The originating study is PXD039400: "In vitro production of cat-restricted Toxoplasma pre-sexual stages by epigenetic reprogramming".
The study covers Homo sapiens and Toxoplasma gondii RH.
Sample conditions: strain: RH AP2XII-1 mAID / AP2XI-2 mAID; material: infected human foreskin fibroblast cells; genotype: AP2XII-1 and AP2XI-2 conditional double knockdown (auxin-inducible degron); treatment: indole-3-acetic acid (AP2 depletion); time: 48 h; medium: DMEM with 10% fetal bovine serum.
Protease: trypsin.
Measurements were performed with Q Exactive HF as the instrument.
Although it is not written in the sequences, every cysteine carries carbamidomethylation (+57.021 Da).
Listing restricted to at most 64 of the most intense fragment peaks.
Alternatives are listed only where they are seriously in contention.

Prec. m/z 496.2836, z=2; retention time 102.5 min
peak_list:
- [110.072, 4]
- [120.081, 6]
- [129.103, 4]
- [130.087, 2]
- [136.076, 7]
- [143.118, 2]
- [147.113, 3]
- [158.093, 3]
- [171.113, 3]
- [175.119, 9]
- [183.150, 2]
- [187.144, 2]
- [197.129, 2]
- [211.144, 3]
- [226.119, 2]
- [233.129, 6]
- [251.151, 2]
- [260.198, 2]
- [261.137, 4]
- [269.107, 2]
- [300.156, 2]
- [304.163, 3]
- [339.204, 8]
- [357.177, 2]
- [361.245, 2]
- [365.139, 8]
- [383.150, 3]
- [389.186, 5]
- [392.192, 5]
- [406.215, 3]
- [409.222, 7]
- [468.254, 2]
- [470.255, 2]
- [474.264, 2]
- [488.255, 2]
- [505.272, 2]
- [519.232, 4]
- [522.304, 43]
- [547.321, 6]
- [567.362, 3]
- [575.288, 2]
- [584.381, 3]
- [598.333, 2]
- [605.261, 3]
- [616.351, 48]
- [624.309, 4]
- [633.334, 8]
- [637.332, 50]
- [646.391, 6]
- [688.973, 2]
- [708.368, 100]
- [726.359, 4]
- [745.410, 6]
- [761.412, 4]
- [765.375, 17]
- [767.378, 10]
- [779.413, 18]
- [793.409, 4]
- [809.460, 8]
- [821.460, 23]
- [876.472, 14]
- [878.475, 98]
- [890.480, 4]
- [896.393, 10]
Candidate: LGIADIYAR
Reliability: 99%
Other possibilities: none in contention
Elemental formula: C45H74N12O13
Calculated monoisotopic mass: 990.5498 Da
Error: +2.8 ppm
Observed mass: 990.553 Da
Matched peaks:
136.076	immonium Y
143.118	a2
158.093	y1-NH3
171.113	b2
175.119	y1
300.156	internal IAD
357.177	internal GIAD
392.192	y3-NH3
409.222	y3
505.272	y4-NH3
522.304	y4
637.332	y5
708.368	y6
821.460	y7
878.475	y8